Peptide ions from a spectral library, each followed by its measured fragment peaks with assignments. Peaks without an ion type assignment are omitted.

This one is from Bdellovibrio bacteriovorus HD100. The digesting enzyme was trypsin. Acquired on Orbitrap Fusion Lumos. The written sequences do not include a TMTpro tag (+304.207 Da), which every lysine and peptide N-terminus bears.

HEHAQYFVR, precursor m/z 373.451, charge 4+
354.691[1000] "b3++"
421.255[514] "y3"
571.315[496] "b2"
274.187[461] "y2"
136.076[439] "Y immonium"
390.209[422] "b4++"
120.081[387] "F immonium"
110.071[295] "H immonium"
175.119[294] "y1"
454.238[258] "b5++"
442.273[241] "b1"
584.318[237] "y4"
695.351[134] "y5-NH3"
257.160[98] "y2-NH3"
543.320[86] "a2"
345.685[83] "b3-H2O++"
414.279[72] "a1"
404.229[54] "y3-NH3"
158.092[46] "y1-NH3"
779.413[33] "b4"
783.413[30] "y6"
708.373[30] "b3"
445.726[23] "b5-NH3++"
Conf.: 0.99

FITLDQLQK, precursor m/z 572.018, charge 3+
451.319[1000] "y1"
666.414[798] "b3"
565.366[706] "b2"
562.350[590] "y2-NH3"
579.377[581] "y2"
648.403[518] "b3-H2O"
894.524[503] "b5"
452.284[416] "b1"
779.500[253] "b4"
1022.588[245] "b6"
305.214[180] "intact tag"
692.461[179] "y3"
244.093[141] "internal DQ"
281.679[140] "y2-NH3++"
330.164[112] "internal TLD"
561.365[105] "y2-H2O"
Conf.: 0.99

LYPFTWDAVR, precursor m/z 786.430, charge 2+
345.223[1000] "y3"
991.496[759] "y8"
418.298[703] "b1"
581.361[661] "b2"
1154.560[533] "y9"
390.303[287] "a1"
175.118[273] "y1"
825.482[179] "b4"
305.214[178] "intact tag"
926.529[162] "b5"
1227.636[155] "b7"
647.279[124] "internal PFTWD"
553.367[111] "a2"
974.469[90] "y8-NH3"
1298.670[80] "b8"
646.327[74] "y5"
443.223[70] "y4-NH3"
346.175[62] "internal PFT"
747.375[61] "y6"
403.160[60] "internal TWD"
328.197[60] "y3-NH3"
257.160[57] "y2-NH3"
908.516[53] "b5-H2O"
777.422[53] "precursor-H2O++"
460.250[50] "y4"
Conf.: 0.99

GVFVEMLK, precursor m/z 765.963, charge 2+
836.485[1000] "b5"
451.320[882] "y1"
461.305[680] "b2"
608.374[643] "b3"
707.441[629] "b4"
1070.621[497] "y6"
564.404[495] "y2"
1080.614[445] "b7"
967.522[439] "b6"
824.486[433] "y4"
362.236[415] "b1"
695.445[403] "y3"
305.212[292] "intact tag"
433.308[247] "a2"
923.550[227] "y5"
Conf.: 0.99

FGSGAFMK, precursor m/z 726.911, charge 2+
451.319[1000] "y1"
305.213[666] "intact tag"
452.282[582] "b1"
1001.537[453] "y7"
871.458[439] "b6"
724.393[434] "b5"
1002.492[349] "b7"
729.428[320] "y3"
582.354[266] "y2"
424.284[247] "a1"
800.456[222] "y4"
653.347[213] "b4"
857.473[200] "y5"
944.510[185] "y6"
696.395[164] "a5"
596.332[154] "b3"
509.301[152] "b2"
Conf.: 0.99

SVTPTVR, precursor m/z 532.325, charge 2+
592.362[1000] "b3"
175.119[721] "y1"
455.261[545] "y4-NH3"
790.463[475] "b5"
491.315[363] "b2"
392.246[304] "b1"
472.286[297] "y4"
772.452[239] "b5-H2O"
305.214[162] "intact tag"
672.403[154] "y6"
574.352[145] "b3-H2O"
523.320[143] "precursor-H2O++"
257.161[142] "y2-NH3"
556.309[108] "y5-NH3"
573.335[105] "y5"
Conf.: 0.99